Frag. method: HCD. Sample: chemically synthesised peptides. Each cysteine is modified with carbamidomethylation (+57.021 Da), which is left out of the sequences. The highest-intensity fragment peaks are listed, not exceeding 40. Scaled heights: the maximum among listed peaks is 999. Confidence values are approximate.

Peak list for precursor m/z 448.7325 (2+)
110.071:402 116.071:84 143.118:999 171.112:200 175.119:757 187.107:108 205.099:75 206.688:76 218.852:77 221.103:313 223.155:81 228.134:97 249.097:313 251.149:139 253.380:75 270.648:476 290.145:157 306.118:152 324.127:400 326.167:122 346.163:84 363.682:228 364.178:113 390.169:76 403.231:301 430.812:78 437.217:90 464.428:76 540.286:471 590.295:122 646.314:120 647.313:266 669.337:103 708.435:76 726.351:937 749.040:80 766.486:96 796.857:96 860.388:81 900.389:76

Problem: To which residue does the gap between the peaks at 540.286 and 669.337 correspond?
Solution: The two peaks differ by 129.051; this matches glutamate (E), residue mass 129.043.

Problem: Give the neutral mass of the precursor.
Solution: Evaluating 2 × (m/z − 1.00728) gives 895.450 Da.

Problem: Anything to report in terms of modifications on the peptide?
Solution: None.

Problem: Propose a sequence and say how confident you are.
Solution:
- AVGEHIDR | 99%

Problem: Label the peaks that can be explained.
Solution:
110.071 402 Imm-H
116.071 84 unassigned
143.118 999 a2
171.112 200 b2
175.119 757 y1
187.107 108 unassigned
205.099 75 unassigned
206.688 76 unassigned
218.852 77 unassigned
221.103 313 unassigned
223.155 81 int HI-CO
228.134 97 b3
249.097 313 unassigned
251.149 139 int HI
253.380 75 unassigned
270.648 476 y4++
290.145 157 y2
306.118 152 unassigned
324.127 400 unassigned
326.167 122 y5-H2O++
346.163 84 unassigned
363.682 228 y6++
364.178 113 unassigned
390.169 76 unassigned
403.231 301 y3
430.812 78 unassigned
437.217 90 int GEHI
464.428 76 unassigned
540.286 471 y4
590.295 122 unassigned
646.314 120 unassigned
647.313 266 unassigned
669.337 103 y5
708.435 76 unassigned
726.351 937 y6
749.040 80 unassigned
766.486 96 unassigned
796.857 96 unassigned
860.388 81 unassigned
900.389 76 unassigned

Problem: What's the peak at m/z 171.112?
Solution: m/z 171.112 is labelled b2, which refers to the first 2 residues (AV), charge 1+.

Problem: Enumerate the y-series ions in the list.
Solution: y1, y2, y3, y4, y5 and y6.